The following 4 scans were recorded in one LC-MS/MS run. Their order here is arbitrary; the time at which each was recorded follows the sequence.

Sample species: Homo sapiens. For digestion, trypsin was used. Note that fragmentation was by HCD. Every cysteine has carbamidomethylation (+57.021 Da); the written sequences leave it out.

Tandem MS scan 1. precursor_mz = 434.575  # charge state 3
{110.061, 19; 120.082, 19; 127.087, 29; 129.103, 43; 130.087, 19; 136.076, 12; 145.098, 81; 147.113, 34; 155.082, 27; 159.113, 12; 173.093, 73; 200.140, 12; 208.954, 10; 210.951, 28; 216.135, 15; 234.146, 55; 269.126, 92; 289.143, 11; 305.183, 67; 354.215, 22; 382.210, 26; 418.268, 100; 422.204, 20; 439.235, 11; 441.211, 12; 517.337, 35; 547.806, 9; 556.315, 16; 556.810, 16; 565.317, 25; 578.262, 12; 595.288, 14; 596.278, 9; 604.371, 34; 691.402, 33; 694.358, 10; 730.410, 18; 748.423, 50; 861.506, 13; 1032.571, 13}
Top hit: ATPGNLGSSVLASK
Estimated confidence: very strong
Lower-ranked matches: -
Fragment ions: {"y1-H2O": 129.103, "y1-NH3": 130.087, "a2": 145.098, "y1": 147.113, "b2-H2O": 155.082, "b2": 173.093, "y2-H2O": 216.135, "y2": 234.146, "int. PGN": 269.126, "y3": 305.183, "int. PGNL": 382.210, "y4": 418.268, "int. PGNLG": 439.235, "b5": 441.211, "y5": 517.337, "y12-H2O++": 556.315, "y12++": 565.317, "y6": 604.371, "y7": 691.402, "y8-H2O": 730.410, "y8": 748.423, "y9": 861.506, "y11": 1032.571}
Elution time: 35.0 minutes

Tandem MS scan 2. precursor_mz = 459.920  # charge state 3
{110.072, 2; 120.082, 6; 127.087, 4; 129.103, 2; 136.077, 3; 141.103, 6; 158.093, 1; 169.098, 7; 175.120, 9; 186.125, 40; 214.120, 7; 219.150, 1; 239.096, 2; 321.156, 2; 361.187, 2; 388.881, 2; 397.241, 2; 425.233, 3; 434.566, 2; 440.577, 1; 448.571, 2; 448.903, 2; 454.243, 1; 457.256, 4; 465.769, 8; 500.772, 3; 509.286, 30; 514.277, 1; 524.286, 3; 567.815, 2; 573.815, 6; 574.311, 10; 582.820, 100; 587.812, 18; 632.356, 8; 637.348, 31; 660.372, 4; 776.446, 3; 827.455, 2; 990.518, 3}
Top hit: NVFSHRLSVYR
Estimated confidence: very strong
Lower-ranked matches: -
Fragment ions: {"Imm-H": 110.072, "Imm-F": 120.082, "Imm-Y": 136.077, "y1-NH3": 158.093, "y1": 175.120, "a2": 186.125, "b2": 214.120, "y2-NH3": 321.156, "b3": 361.187, "y9+++": 388.881, "y6++": 397.241, "parent-NH3+++": 454.243, "y7-NH3++": 457.256, "y7++": 465.769, "y8-NH3++": 500.772, "y8++": 509.286, "y4": 524.286, "y9-H2O++": 573.815, "y9-NH3++": 574.311, "y9++": 582.820, "y10++": 632.356, "y6-NH3": 776.446}
Elution time: 33.8 minutes

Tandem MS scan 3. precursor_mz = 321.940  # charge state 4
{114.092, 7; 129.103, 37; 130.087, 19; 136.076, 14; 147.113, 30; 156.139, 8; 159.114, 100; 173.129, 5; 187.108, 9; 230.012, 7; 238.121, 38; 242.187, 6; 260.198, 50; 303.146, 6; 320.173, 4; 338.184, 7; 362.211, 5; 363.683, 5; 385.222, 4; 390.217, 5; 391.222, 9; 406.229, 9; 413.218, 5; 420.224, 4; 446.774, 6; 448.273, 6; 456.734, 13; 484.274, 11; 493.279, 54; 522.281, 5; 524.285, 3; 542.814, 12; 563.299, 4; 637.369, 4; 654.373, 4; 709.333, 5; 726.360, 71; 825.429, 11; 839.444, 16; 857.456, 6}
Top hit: LSVYRKYDLK
Estimated confidence: very strong
Lower-ranked matches: -
Fragment ions: {"y1-H2O": 129.103, "y1-NH3": 130.087, "Imm-Y": 136.076, "y1": 147.113, "a2": 173.129, "y2-H2O": 242.187, "y2": 260.198, "y8+++": 362.211, "y9+++": 391.222, "y7-H2O++": 484.274, "y7++": 493.279, "y8++": 542.814, "int. RKYD": 563.299}
Elution time: 29.5 minutes

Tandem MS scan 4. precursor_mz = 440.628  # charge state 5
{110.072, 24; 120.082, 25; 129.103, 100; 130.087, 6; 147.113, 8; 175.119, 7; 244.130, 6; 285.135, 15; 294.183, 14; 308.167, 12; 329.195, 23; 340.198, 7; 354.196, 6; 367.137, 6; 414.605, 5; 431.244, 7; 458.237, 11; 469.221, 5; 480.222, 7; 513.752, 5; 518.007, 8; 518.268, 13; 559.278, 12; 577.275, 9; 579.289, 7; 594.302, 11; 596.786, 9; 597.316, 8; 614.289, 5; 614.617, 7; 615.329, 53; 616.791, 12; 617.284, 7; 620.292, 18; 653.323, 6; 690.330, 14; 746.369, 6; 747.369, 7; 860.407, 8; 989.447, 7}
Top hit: IKVDNHLFN[Deamidated]KENMPSHFK
Estimated confidence: very strong
Lower-ranked matches: -
Fragment ions: {"Imm-H": 110.072, "Imm-F": 120.082, "y1-H2O": 129.103, "y1-NH3": 130.087, "y1": 147.113, "int. N[Deamidated]K": 244.130, "int. HF": 285.135, "y2": 294.183, "y5++": 308.167, "b6++": 354.196, "int. DNH": 367.137, "y3": 431.244, "int. PSHF": 469.221, "int. DNHL": 480.222, "y4": 518.268, "y9++": 559.278, "y5-H2O": 597.316, "y5": 615.329, "y10++": 616.791, "y15+++": 620.292, "y16+++": 653.323, "y11++": 690.330, "y6": 746.369, "y7": 860.407, "y8": 989.447}
Elution time: 36.8 minutes